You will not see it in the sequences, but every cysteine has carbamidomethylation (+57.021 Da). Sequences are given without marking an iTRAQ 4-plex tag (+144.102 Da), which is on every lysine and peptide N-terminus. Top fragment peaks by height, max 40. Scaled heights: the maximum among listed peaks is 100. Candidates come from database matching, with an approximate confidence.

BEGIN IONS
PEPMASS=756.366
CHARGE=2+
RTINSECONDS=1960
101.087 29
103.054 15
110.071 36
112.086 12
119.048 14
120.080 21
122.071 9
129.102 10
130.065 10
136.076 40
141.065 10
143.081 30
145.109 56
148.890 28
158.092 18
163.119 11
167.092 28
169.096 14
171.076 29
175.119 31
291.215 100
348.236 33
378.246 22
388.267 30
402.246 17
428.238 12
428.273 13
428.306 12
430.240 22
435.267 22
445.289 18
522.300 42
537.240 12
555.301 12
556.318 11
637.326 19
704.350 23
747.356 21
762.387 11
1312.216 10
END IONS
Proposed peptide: FQYYEDSSGK
Probability correct: 99%
Modified residues: only the fixed ones
Chemical formula: C63[13C]6H98N14[15N]2O22
Monoisotopic mass: 1510.7184 Da
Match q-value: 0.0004
Organism: Homo sapiens
Neutral mass: 1510.717 Da
Order not shown by the fragments: F1-E5
Explained peaks:
291.215,y1
145.109,whole tag
522.300,y4
136.076,immonium Y
348.236,y2
435.267,y3
747.356,prec-H2O++
120.080,immonium F
637.326,y5
555.301,a3

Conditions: Organism: Homo sapiens. Experimental condition: material: brain vessel tissue; groups in itraq mix: control and three intracranial aneurysm subgroups (pooled). Digestion protease: trypsin. Spectra were recorded on LTQ Orbitrap using HCD fragmentation.